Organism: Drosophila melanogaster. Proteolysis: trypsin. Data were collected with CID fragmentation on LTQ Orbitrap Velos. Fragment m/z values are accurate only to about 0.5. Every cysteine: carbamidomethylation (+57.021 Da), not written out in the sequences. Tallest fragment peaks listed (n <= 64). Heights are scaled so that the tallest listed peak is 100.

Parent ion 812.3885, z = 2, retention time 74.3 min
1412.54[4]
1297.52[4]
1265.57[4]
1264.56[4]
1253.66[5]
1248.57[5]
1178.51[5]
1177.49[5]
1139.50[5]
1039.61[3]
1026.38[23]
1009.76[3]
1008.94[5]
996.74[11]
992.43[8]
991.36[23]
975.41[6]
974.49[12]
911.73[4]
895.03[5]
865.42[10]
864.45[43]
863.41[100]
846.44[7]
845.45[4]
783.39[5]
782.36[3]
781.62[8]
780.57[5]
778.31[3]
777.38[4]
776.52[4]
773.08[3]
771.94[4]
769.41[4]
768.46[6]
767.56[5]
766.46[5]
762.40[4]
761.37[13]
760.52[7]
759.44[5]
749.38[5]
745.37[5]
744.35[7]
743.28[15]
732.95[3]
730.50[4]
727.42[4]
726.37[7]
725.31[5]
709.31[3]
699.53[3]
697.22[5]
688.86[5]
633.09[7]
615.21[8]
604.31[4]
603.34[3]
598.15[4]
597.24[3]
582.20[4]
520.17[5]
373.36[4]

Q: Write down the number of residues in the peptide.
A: The peptide has 13 residues.

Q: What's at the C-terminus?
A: Lysine, K.

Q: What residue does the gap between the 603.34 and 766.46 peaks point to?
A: Delta = 163.12; match: tyrosine (Y) (residue mass 163.06).

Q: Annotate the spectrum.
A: 603.34 = y5, 615.21 = b5-H2O, 633.09 = b5, 743.28 = b6-H2O, 744.35 = b6-H2O isotope, 749.38 = y6-NH3, 761.37 = b6, 762.40 = b6 isotope, 766.46 = y6, 845.45 = y7-H2O, 846.44 = y7-NH3, 863.41 = y7, 864.45 = y7 isotope, 974.49 = y8-NH3, 975.41 = y8-NH3 isotope, 991.36 = y8, 992.43 = y8 isotope, 1177.49 = y9, 1248.57 = b10, 1264.56 = y10, 1265.57 = y10 isotope

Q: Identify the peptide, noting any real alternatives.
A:
- TEESWQPYNLQTK	confident

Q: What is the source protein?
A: Exocyst complex component 8 (exo84-RA, H1UUJ5), residues 517 to 529; number of other genes with the same peptide: 1.

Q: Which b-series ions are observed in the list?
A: b5, b6 and b10.